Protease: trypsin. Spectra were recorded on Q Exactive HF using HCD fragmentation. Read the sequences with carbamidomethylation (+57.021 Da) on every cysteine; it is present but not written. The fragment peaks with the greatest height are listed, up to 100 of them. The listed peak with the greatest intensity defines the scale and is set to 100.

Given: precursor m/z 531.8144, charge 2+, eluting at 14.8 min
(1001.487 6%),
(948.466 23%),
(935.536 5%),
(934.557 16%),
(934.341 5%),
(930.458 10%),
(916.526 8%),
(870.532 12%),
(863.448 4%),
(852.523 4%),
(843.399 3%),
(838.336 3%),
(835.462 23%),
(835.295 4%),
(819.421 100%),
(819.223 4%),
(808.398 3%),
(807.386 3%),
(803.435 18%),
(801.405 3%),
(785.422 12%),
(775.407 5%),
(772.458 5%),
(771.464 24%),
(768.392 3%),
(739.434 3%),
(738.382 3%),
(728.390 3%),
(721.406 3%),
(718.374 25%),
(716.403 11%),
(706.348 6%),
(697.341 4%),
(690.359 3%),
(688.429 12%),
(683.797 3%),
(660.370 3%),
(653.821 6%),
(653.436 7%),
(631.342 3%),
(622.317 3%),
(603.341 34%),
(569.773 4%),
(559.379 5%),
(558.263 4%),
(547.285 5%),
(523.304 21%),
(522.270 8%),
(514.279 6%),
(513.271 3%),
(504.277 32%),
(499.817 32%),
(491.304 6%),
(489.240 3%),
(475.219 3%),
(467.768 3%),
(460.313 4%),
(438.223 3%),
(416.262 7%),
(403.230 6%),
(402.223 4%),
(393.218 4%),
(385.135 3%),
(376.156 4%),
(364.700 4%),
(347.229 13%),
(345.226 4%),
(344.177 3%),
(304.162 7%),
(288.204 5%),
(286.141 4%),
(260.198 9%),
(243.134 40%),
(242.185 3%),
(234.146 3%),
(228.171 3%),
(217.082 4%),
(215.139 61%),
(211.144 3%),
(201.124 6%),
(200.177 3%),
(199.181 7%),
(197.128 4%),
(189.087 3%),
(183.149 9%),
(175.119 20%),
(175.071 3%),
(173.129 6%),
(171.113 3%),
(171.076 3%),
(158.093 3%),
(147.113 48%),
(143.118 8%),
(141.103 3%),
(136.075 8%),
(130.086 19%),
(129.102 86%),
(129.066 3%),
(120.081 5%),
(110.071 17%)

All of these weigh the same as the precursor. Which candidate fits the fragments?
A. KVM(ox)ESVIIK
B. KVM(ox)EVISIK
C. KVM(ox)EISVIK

B: KVM(ox)EVISIK. Matched b and y ions by option: 11 for A, 13 for B and 10 for C.

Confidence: very high, 99%
Ions assigned:
129.10  y1-H2O
147.11  y1
499.82  precursor-CH4SO^2
771.46  y7-CH4SO
835.46  y7
523.30  precursor-NH3^2
130.09  y1-NH3
803.44  b7
347.23  y3
785.42  b7-H2O
870.53  y8-CH4SO
688.43  y6
716.40  b6
260.20  y2
916.53  b8
559.38  y5
376.16  int. VM(ox)E
852.52  b8-CH4SO
402.22  b7^2
393.22  b7-H2O^2
460.31  y4
211.14  b2-NH3
228.17  b2
739.43  b7-CH4SO
242.19  y2-H2O
200.18  a2
489.24  int. M(ox)EVI
467.77  y8^2
Probably mixed in: LETDVTVER, charge 2, m/z 531.28; its peaks: y1 175.12, b2 243.13, y2 304.16, y3 403.23, y4 504.28, y6 718.37, y7 819.42, y8 948.47